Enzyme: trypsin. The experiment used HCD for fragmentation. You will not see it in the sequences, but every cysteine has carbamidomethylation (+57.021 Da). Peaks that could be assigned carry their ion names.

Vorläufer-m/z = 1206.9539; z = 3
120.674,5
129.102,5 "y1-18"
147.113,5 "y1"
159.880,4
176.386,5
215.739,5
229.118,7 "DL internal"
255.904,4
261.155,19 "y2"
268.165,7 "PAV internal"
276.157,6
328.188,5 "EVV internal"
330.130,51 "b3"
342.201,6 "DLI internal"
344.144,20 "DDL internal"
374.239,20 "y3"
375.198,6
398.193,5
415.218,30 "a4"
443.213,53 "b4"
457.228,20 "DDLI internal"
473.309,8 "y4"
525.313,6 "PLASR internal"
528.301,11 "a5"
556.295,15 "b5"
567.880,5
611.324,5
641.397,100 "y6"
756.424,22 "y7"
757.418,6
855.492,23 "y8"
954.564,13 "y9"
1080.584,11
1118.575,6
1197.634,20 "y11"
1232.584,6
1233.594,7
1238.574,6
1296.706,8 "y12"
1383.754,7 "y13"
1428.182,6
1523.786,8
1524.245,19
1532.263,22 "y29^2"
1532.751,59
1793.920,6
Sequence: VDDLIPLASRPQEEASATNNNSVNEVVDPAVLNK
Confidence: 90%
Molecular formula: C153H252N44O57
Monoisotopic mass: 3617.8173 Da
Explained intensity: 73%
Bonds covered: 14 of 33
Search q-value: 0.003
Precursor neutral mass: 3617.840 Da